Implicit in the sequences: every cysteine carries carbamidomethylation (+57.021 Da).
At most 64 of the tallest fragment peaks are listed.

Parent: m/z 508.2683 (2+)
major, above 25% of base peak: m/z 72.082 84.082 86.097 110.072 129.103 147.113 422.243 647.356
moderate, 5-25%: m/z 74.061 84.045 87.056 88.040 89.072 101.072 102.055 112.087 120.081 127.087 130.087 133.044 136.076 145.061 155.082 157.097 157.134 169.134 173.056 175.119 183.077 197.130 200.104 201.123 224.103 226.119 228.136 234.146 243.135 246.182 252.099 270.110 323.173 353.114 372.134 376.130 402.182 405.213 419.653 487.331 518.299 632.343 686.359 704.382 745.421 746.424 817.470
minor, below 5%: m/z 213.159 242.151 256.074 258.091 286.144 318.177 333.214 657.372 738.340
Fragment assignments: 147.113 -> y1 +K, 246.182 -> y2 +V, 647.356 -> y5 +CLQ, 746.424 -> y6 +V, 422.243 -> y7²⁺ +P, 173.056 -> b2 +DG, 270.110 -> b3 +P, 129.103 -> y1-H2O, 130.087 -> y1-NH3, 252.099 -> b3-H2O, 88.040 -> a1, 145.061 -> a2, 402.182 -> int. CLQ, 72.082 -> imm(V), 84.045 -> imm(Q-NH3), 84.082 -> imm(K-NH3), 86.097 -> imm(L/I), 101.072 -> imm(Q), 133.044 -> imm(C(cam))
Best hit: DGPVCLQVK - confident
Formula: C43H74N12O14S
Precursor mass error: +5.1 ppm
Intensity explained: 55%
Backbone bonds with an ion: 5 of 8
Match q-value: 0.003
Protein: Caspase-2 (CASP2, P42575)
Organism: Homo sapiens
Observed mass: 1014.522 Da

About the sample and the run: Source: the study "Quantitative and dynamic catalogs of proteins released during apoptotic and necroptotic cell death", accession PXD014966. The origin of the sample is Homo sapiens. The sample: time: 7 h; method: label-free. Proteins were digested with trypsin. Fragmentation mode: HCD.